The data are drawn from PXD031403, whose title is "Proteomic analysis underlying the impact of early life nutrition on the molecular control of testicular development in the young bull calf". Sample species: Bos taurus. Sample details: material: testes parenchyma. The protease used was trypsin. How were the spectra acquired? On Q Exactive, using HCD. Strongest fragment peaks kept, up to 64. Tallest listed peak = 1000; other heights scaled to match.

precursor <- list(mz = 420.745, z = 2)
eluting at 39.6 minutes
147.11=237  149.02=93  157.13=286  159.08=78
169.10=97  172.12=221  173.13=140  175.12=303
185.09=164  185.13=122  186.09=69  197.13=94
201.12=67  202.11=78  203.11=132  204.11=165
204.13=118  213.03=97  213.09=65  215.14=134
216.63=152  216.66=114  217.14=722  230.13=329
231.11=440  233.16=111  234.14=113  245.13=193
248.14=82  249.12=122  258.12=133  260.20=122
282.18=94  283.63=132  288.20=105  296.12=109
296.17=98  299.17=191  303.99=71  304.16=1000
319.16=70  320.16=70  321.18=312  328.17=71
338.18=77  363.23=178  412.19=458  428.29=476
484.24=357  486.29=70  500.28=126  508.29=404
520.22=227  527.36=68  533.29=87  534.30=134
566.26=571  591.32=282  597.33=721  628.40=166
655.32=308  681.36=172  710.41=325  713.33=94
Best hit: DPTVPAIK (prob. 90%)
Calculated mass: 839.4753 Da
Matched intensity: 12%
Cleavages seen: 6 of 7
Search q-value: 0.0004
Protein: Nesprin-2 (SYNE2, F1MF78)
Species: Bos taurus
Neutral mass: 839.475 Da
Fragment assignments: 147.11 y1 | 185.09 a2 | 213.09 b2 | 260.20 y2 | 296.12 b3-H2O | 363.23 y7^2 | 428.29 y4 | 527.36 y5 | 628.40 y6
Likely co-fragmented peptide: MLIYSSK (2+), giving 234.14 y2 | 245.13 b2 | 321.18 y3 | 484.24 y4 | 597.33 y5 | 710.41 y6